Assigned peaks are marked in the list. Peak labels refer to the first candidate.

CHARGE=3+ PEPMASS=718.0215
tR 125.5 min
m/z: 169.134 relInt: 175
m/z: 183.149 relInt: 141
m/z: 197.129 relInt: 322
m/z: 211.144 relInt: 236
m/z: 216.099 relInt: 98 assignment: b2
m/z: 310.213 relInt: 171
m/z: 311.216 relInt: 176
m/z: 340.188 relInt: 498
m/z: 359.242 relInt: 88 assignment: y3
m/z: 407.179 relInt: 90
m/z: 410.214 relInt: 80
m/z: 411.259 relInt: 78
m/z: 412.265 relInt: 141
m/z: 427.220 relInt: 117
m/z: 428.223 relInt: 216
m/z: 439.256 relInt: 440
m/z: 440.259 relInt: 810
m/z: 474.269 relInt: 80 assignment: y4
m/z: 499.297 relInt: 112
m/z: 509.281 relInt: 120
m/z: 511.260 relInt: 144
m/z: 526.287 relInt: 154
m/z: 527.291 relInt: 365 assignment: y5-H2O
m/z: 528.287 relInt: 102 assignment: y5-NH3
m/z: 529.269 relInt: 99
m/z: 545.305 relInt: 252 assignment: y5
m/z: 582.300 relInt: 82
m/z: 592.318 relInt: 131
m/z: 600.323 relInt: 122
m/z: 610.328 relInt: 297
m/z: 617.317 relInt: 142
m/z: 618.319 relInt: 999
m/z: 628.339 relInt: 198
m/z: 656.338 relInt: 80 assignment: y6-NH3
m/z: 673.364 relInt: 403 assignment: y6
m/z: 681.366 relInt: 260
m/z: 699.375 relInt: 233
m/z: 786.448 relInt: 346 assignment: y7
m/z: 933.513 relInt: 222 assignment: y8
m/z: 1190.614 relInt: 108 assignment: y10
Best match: NTVLC(cys)NVVEQFLQADLAR
Probability correct: 35%
Measured neutral mass: 2151.043 Da

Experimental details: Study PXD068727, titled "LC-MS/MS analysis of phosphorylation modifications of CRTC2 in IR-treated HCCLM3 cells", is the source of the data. The origin of the sample is Homo sapiens. Recorded for this sample: strain: HCCLM3; material: cells; treatment: ionizing irradiation; extract: CRTC2 pull-down, tryptic digest. Enzyme used for proteolysis: trypsin. The fragmentation method was HCD, and the measurements were made on Orbitrap Eclipse.